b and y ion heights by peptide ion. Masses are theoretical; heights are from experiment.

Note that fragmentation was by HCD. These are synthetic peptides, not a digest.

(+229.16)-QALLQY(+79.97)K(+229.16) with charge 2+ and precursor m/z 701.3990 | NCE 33
358.2288	1.00 = b1
376.2757	0.32 = y1
429.2659	0.80 = b2
542.3500	0.90 = b3
619.3054	0.28 = y2
655.4340	0.55 = b4
747.3640	0.13 = y3
783.4926	0.26 = b5
860.4481	0.55 = y4
973.5321	0.27 = y5
1026.5222	0.09 = b6
1044.5692	0.43 = y6

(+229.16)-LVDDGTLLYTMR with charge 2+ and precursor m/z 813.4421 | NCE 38
175.1190	0.68 = y1
306.1594	0.15 = y2
343.2543	0.92 = b1
407.2071	0.13 = y3
442.3227	0.30 = b2
557.3496	0.54 = b3
570.2704	0.16 = y4
672.3766	0.58 = b4
683.3545	0.09 = y5
729.3980	0.12 = b5
796.4386	0.07 = y6
830.4457	0.50 = b6
897.4863	0.05 = y7
943.5298	0.49 = b7
954.5077	1.00 = y8
1056.6139	0.29 = b8
1069.5347	0.47 = y9
1184.5616	0.25 = y10
1219.6771	0.07 = b9
1283.6300	0.29 = y11
1320.7249	0.01 = b10
1451.7654	0.08 = b11

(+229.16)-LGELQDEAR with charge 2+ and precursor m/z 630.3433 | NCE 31
175.1190	0.33 = y1
246.1561	0.96 = y2
343.2543	0.28 = b1
375.1987	0.81 = y3
400.2757	0.05 = b2
490.2256	0.04 = y4
529.3184	0.31 = b3
618.2842	0.06 = y5
642.4024	0.22 = b4
731.3682	0.23 = y6
770.4610	0.19 = b5
860.4108	0.04 = y7
885.4879	1.00 = b6
917.4323	0.43 = y8
1014.5305	0.79 = b7
1085.5676	0.23 = b8

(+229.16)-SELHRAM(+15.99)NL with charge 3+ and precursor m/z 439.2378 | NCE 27
132.1019	0.21 = y1
246.1448	0.03 = y2
348.6975	0.08 = b4^2
379.1923	0.09 = y6^2
426.7481	0.19 = b5^2
435.7343	0.13 = y7^2
446.2448	0.39 = b2
462.2667	0.08 = b6^2
535.7844	0.37 = b7^2
559.3289	0.20 = b3
592.8058	1.00 = b8^2
620.3185	0.10 = y5
757.3774	0.04 = y6

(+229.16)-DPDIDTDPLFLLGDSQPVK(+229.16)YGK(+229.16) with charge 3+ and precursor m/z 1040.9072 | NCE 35
345.1971	0.55 = b1
376.2757	0.06 = y1
433.2972	0.15 = y2
442.2499	0.01 = b2
477.3128	0.05 = y4^2
557.2769	0.37 = b3
575.3734	0.37 = y6^2
596.3605	0.19 = y3
639.4027	0.04 = y7^2
670.3609	0.13 = b4
682.9188	0.39 = y8^2
740.4322	0.04 = y9^2
768.9429	0.13 = y10^2
785.3879	0.29 = b5
825.4850	0.08 = y11^2
882.0270	0.07 = y12^2
886.4355	0.06 = b6
953.6184	0.14 = y4
955.5612	0.07 = y13^2
1001.4625	1.00 = b7
1012.1033	0.01 = y14^2
1052.6869	0.05 = y5
1060.6296	0.27 = y15^2
1098.5153	0.03 = b8
1118.1431	0.01 = y16^2
1149.7396	0.52 = y6
1168.6670	0.04 = y17^2
1211.5994	0.23 = b9
1226.1804	0.02 = y18^2
1263.1807	0.02 = b19^2
1277.7982	0.04 = y7
1282.7224	0.03 = y19^2
1358.6677	0.11 = b10
1364.8302	0.11 = y8
1388.7623	0.04 = y21^2
1471.7518	0.06 = b11
1479.8572	0.05 = y9
1536.8787	0.18 = y10
1584.8358	0.02 = b12
1649.9626	0.08 = y11
1756.8843	0.04 = b14
1763.0468	0.04 = y12
1910.1151	0.01 = y13
1971.9749	0.01 = b16

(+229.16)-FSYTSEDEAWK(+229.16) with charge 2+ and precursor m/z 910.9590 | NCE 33
376.2757	1.00 = y1
377.2386	0.70 = b1
464.2707	0.50 = b2
562.3550	0.63 = y2
627.3340	0.36 = b3
633.3922	0.51 = y3
728.3817	0.29 = b4
762.4348	0.64 = y4
815.4137	0.11 = b5
877.4617	0.24 = y5
944.4563	0.18 = b6
1006.5043	0.10 = y6
1059.4833	0.50 = b7
1093.5364	0.19 = y7
1188.5258	0.26 = b8
1194.5840	0.17 = y8
1259.5630	0.26 = b9
1357.6473	0.09 = y9
1444.6793	0.15 = y10
1445.6422	0.15 = b10

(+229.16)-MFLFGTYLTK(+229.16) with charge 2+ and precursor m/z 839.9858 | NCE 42
361.2107	1.00 = b1
376.2757	0.43 = y1
477.3234	0.41 = y2
508.2791	0.92 = b2
590.4075	0.21 = y3
621.3632	0.48 = b3
753.4708	0.13 = y4
768.4316	0.16 = b4
825.4531	0.14 = b5
854.5185	0.05 = y5
911.5400	0.14 = y6
926.5007	0.14 = b6
1058.6084	0.10 = y7
1089.5641	0.06 = b7
1171.6924	0.03 = y8
1202.6481	0.02 = b8
1303.6958	0.01 = b9
1318.7609	0.03 = y9

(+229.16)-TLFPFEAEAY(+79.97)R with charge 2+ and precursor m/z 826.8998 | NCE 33
175.1190	0.29 = y1
331.2179	0.47 = b1
418.1486	0.05 = y2
444.3019	0.77 = b2
489.1857	0.30 = y3
531.7183	0.02 = y8^2
591.3704	1.00 = b3
618.2283	0.03 = y4
688.4232	0.02 = b4
689.2654	0.31 = y5
835.4915	0.11 = b5
964.5341	0.20 = b6
965.3765	0.05 = y7
1035.5713	0.11 = b7
1062.4292	0.85 = y8
1164.6139	0.18 = b8
1209.4976	0.29 = y9
1235.6510	0.06 = b9
1322.5817	0.17 = y10
1478.6807	0.08 = b10

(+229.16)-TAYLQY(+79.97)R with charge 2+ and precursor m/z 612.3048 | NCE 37
175.1190	0.60 = y1
331.2179	0.39 = b1
402.2550	0.51 = b2
418.1486	0.13 = y2
546.2072	0.13 = y3
565.3184	1.00 = b3
659.2913	0.24 = y4
678.4024	0.62 = b4
806.4610	0.41 = b5
822.3546	0.27 = y5
893.3917	0.38 = y6